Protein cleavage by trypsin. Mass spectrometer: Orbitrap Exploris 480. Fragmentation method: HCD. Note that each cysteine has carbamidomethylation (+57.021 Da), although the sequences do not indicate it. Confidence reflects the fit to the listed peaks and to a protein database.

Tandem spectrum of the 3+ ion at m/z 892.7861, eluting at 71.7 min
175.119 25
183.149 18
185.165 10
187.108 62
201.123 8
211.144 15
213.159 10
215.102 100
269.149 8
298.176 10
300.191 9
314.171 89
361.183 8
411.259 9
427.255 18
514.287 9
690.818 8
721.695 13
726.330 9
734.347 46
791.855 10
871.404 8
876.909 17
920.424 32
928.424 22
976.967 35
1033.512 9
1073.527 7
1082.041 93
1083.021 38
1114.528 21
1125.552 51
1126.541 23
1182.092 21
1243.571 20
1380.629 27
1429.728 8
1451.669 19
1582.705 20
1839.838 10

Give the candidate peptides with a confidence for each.
DVVLSPILSGIMAHESVGHPFEADR, probability 99%

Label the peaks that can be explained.
215.102	b2
1082.041	y20(2+)
314.171	b3
187.108	a2
1125.552	y21(2+)
734.347	y6
976.967	y18(2+)
920.424	y17(2+)
1380.629	y12
175.119	y1
928.424	y8
1182.092	y22(2+)
1114.528	y10
1582.705	y14
1243.571	y11
1451.669	y13
183.149	PI-CO internal
427.255	b4
876.909	y16(2+)
211.144	PI internal
298.176	LSP internal
213.159	VL internal
185.165	VL-CO internal
791.855	y14(2+)
1839.838	y17
411.259	LSPI internal
726.330	y13(2+)
514.287	b5
300.191	VLS internal
1033.512	y19(2+)
201.123	LS internal
871.404	y7
690.818	y12(2+)
361.183	y3
1073.527	y20-NH3(2+)

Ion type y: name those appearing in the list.
y1, y3, y6, y7, y8, y10, y11, y12, y13, y14, y16, y17, y18, y19, y20, y21 and y22.

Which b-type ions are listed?
b2, b3, b4 and b5.

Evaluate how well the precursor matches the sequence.
Theoretical m/z 892.7865; mass error -0.5 ppm.

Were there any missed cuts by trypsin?
None were missed.